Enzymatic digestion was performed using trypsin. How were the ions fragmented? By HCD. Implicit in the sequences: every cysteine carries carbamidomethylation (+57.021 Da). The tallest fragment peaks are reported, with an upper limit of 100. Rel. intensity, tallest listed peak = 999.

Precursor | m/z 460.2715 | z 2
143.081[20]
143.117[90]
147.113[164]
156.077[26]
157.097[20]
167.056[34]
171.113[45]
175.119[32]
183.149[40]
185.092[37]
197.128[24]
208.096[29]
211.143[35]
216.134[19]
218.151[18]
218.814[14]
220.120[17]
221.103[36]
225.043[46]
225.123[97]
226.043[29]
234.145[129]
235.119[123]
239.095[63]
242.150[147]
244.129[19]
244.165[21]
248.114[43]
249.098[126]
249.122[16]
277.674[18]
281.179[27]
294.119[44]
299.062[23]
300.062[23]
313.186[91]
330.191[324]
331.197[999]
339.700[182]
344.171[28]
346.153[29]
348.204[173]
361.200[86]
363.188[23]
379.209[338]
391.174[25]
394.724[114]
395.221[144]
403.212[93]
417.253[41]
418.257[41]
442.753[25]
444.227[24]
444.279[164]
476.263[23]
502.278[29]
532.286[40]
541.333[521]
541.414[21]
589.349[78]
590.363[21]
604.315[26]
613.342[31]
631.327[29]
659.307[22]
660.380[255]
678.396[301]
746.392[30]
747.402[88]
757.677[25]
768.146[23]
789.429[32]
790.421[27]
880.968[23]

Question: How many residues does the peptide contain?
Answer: Peptide length = 8 residues.

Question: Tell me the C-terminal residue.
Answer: K, lysine.

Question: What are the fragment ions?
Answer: 147.113 = y1; 234.145 = y2; 331.197 = y3; 444.279 = y4; 541.333 = y5; 678.396 = y6; 339.700 = y6^2; 242.150 = b2; 379.209 = b3; 476.263 = b4; 589.349 = b5; 216.134 = y2-H2O; 313.186 = y3-H2O; 660.380 = y6-H2O; 789.429 = y7-NH3; 394.724 = y7-H2O^2; 395.221 = y7-NH3^2; 225.123 = b2-NH3; 361.200 = b3-H2O; 157.097 = internal-PS-CO; 183.149 = internal-PL-CO; 185.092 = internal-PS; 211.143 = internal-PL; 235.119 = internal-HP; 348.204 = internal-HPL

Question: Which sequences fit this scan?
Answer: IQHPLPSK
Confidence in the match: very strong, 99%

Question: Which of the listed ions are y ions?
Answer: y1, y2, y3, y4, y5 and y6.

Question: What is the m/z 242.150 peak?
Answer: The m/z 242.150 peak is b2, meaning the first 2 residues (IQ), charge 1+.

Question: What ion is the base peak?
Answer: The peak at m/z 331.197 is y3: the last 3 residues (PSK), charge 1+.

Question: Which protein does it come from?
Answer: Hydroxymethylglutaryl-CoA lyase (AZI85_01070, A0A150WVT6, Bdellovibrio bacteriovorus), residues 289 to 296; number of other genes with the same peptide: 2.